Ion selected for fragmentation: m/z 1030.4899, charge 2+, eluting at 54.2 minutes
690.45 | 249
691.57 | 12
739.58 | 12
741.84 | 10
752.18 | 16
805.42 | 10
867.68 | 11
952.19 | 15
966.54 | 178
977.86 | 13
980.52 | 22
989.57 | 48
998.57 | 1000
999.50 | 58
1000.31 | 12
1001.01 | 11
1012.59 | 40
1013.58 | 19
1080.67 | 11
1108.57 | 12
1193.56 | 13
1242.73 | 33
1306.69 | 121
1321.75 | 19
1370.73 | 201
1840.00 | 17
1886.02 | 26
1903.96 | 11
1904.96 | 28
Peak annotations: y6 (690.45), b9 (1370.73), b14 (1886.02), b6 (980.52), y6 M+1 (691.57)
Putative IDs:
* [TMTpro]-SAM[Oxidation]EQLQM[Oxidation]DPAFAER 99%
Mods: a TMTpro tag on the N-terminus, oxidation on M3 and oxidation on M8
Precursor mass error: -1.1 ppm
Intensity explained: 23%
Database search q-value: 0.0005
Protein's organism: Streptomyces venezuelae
Precursor neutral mass: 2058.965 Da
Residues the ladder does not order: S1-L6, Q7-D9, P10-E14

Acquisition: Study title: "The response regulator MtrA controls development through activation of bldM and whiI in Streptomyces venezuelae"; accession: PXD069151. The sample was obtained from Streptomyces venezuelae. The study asks how the response regulator MtrA controls development in Streptomyces venezuelae, whose deletion mutant is bald on R2YE but sporulates on MYM agar. Wild-type and mtrA deletion strains were grown on MYM or R2YE (without glucose) agar and compared by TMT-multiplexed proteomics. Conditions of this sample: strain: NRRL B-65442; material: mycelium from agar colonies; time: 5 days; mixed channels: wild type and mtrA deletion, each on MYM agar and R2YE agar; genome: NZ_CP018074.1. Enzyme used for proteolysis: trypsin. The instrument in this experiment was Orbitrap Eclipse; ions were fragmented by CID. Expect fragment mass errors of up to 0.5 m/z.